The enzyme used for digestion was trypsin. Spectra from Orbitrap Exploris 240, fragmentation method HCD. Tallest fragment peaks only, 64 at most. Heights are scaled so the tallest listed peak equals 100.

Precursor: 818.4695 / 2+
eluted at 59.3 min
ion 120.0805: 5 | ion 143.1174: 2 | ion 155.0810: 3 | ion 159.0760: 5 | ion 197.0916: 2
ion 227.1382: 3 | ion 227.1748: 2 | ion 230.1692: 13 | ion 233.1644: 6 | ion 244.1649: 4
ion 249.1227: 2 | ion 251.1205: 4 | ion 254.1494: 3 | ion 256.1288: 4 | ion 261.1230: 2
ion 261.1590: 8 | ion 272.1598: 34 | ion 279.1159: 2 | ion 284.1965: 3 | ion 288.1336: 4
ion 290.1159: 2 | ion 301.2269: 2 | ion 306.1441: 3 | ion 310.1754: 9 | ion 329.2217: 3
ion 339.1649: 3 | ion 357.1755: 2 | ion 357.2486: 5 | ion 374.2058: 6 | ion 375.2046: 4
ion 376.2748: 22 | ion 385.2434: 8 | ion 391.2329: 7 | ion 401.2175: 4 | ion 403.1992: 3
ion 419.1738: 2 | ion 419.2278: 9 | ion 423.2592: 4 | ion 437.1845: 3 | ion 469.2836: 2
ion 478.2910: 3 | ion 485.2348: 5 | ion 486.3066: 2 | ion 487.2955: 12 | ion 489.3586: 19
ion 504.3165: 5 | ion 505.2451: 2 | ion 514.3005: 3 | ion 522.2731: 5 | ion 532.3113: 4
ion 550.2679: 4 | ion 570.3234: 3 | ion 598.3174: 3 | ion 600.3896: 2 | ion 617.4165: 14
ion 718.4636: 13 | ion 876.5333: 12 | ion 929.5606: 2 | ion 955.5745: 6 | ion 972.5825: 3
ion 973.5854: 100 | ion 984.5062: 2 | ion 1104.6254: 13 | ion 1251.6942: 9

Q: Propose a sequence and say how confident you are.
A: TGIIFMPGTTQLK(tmt)
Posterior probability: 99%

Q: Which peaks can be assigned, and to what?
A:
ion	m/z
imm. F	120.0805
PG internal	155.0810
b2	159.0760
II internal	227.1748
intact tag	230.1692
IF-28 internal	233.1644
a3	244.1649
FM-28 internal	251.1205
b3-18	254.1494
PGT internal	256.1288
IF internal	261.1590
b3	272.1598
FM internal	279.1159
GII internal	284.1965
PGTT internal	357.1755
a4	357.2486
y1	376.2748
b4	385.2434
y7-18^2+	478.2910
PGTTQ internal	485.2348
y7^2+	487.2955
y2	489.3586
a5	504.3165
b5-18	514.3005
b5	532.3113
PGTTQL internal	598.3174
y3-17	600.3896
y3	617.4165
y4	718.4636
y6	876.5333
y7-18	955.5745
y7	973.5854
y8	1104.6254
y9	1251.6942

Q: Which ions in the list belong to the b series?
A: b2, b3, b4 and b5.

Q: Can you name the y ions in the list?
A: y1, y2, y3, y4, y6, y7, y8 and y9.